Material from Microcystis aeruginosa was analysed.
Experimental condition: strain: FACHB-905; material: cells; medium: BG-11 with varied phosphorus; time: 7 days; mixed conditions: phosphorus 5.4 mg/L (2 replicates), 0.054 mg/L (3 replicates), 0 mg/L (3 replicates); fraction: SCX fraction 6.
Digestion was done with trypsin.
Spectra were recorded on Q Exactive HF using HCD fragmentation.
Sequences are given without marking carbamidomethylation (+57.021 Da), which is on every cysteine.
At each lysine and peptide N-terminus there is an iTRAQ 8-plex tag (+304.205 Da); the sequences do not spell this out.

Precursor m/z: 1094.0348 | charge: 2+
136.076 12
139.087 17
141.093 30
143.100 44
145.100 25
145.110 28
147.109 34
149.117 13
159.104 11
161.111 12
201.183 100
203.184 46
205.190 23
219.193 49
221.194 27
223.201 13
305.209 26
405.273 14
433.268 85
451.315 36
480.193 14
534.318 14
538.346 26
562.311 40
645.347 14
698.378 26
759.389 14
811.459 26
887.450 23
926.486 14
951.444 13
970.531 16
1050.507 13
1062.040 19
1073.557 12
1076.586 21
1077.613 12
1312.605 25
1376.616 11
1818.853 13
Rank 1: QEM[Oxidation]NQYFDLCSK, probability 99%
Chemical formula: C80[13C]14H147N23[15N]2O30S2
Calculated monoisotopic mass: 2186.0597 Da
Share of listed intensity explained: 43%
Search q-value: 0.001
Protein: Phycobiliprotein ApcE (apcE, B0JW16)
Protein's organism: Microcystis aeruginosa
Stretches of unproven order: M3-Q5
Peaks accounted for:
ion	m/z
Imm-Y	136.076
cleaved tag	305.209
a(1)	405.273
b(1)	433.268
y(1)	451.315
a(2)	534.318
y(2)	538.346
b(2)	562.311
b(3)-CH4SO	645.347
y(3)	698.378
b(4)-CH4SO	759.389
y(4)	811.459
b(5)-CH4SO	887.450
y(5)	926.486
b(5)	951.444
b(6)-CH4SO	1050.507
y(6)	1073.557
b(8)-CH4SO	1312.605